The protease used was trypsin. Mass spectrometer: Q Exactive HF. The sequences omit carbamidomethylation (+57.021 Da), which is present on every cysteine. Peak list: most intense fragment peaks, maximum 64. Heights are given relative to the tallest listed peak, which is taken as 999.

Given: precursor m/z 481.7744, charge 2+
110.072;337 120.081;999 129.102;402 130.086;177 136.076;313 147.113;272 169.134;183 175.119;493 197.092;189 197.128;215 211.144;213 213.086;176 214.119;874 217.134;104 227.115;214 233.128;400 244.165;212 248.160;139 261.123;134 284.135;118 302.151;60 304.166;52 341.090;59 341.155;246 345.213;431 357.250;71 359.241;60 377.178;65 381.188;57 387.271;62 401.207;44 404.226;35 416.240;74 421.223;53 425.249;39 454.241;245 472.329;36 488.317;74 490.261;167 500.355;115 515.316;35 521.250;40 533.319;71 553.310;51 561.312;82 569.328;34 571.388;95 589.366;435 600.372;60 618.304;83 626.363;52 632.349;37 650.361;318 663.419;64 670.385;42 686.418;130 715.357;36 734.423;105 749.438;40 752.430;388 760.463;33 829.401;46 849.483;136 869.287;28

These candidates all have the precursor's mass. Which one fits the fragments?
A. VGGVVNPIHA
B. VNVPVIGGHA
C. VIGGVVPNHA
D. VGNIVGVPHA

(B)

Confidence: secure
Fragment annotation:
227.115: y2
284.135: y3
341.155: y4
454.241: y5
553.310: y6
650.361: y7
749.438: y8
214.119: b2
197.092: b2-NH3
561.312: int(PVIGGH)
110.072: imm H